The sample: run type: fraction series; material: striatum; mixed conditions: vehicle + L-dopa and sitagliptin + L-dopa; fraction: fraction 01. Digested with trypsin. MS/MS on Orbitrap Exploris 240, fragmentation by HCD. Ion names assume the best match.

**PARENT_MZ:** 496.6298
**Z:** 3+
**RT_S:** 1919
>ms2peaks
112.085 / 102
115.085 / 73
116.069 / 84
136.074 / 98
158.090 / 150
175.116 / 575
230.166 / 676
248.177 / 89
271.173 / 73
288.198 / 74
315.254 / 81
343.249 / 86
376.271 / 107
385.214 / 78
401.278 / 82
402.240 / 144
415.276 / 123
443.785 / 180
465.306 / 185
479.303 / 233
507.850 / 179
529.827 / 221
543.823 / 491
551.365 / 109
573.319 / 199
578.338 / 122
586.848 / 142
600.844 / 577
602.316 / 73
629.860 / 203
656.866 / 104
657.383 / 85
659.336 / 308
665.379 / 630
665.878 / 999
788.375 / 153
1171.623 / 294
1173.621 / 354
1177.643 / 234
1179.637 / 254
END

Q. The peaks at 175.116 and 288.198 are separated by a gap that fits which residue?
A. The spacing comes out at 113.082. That corresponds to leucine or isoleucine (L/I), residue mass 113.084.

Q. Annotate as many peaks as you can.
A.
y1 175.116
y2 288.198
y3 402.240
y5 602.316
y6 659.336
y7 788.375
y8++ 573.319
b1 343.249
b3++ 415.276
b4++ 443.785
b5++ 479.303
b6++ 543.823
b7++ 600.844
b8++ 657.383
y1-NH3 158.090
y2-NH3 271.173
y3-NH3 385.214
a1 315.254
immonium R-NH3 112.085
intact tag 230.166

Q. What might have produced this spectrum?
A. (+229.16)-IK(+229.16)EGAENLR
Certainty: high
Other possibilities: (+229.16)-LK(+229.16)EGAENLR (very low)
These differ only by I and L, which have the same mass.